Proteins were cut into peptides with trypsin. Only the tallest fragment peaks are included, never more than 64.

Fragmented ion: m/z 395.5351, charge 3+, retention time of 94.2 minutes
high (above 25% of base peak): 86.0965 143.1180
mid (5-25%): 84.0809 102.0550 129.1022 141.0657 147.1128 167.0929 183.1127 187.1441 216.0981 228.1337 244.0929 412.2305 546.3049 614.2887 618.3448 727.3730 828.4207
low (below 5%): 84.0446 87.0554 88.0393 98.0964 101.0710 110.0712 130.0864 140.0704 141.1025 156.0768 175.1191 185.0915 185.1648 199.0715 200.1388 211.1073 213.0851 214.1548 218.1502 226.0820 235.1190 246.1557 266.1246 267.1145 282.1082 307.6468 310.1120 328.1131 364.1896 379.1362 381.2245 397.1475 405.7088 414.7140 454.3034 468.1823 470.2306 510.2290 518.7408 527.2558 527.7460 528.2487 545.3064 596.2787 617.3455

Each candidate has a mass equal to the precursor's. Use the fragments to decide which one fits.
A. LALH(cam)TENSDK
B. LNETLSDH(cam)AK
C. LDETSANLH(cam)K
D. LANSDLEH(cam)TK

LNETLSDH(cam)AK, candidate B. Matched b and y ions: 1 for A, 11 for B, 1 for C and 1 for D.

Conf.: probable, 90%
Fragment matches: {"84.0446": "imm E-H2O", "84.0809": "imm K-NH3", "86.0965": "imm L/I", "87.0554": "imm N", "88.0393": "imm D", "102.0550": "imm E", "110.0712": "imm H", "129.1022": "y1-H2O", "130.0864": "y1-NH3", "147.1128": "y1", "200.1388": "a2", "211.1073": "b2-NH3", "216.0981": "int NE-CO", "218.1502": "y2", "226.0820": "int NE-H2O", "228.1337": "b2", "244.0929": "int NE", "266.1246": "int H(cam)A", "307.6468": "y5^2", "310.1120": "int DH(cam)", "364.1896": "y6^2", "379.1362": "int SDH(cam)-H2O", "397.1475": "int SDH(cam)", "405.7088": "y7-H2O^2", "412.2305": "y3", "414.7140": "y7^2", "468.1823": "int SDH(cam)A", "470.2306": "y8-H2O^2", "510.2290": "y4-NH3", "527.2558": "y4", "527.7460": "y9-NH3^2", "528.2487": "y9-NH3^2 M+1", "596.2787": "y5-H2O", "614.2887": "y5", "727.3730": "y6", "828.4207": "y7"}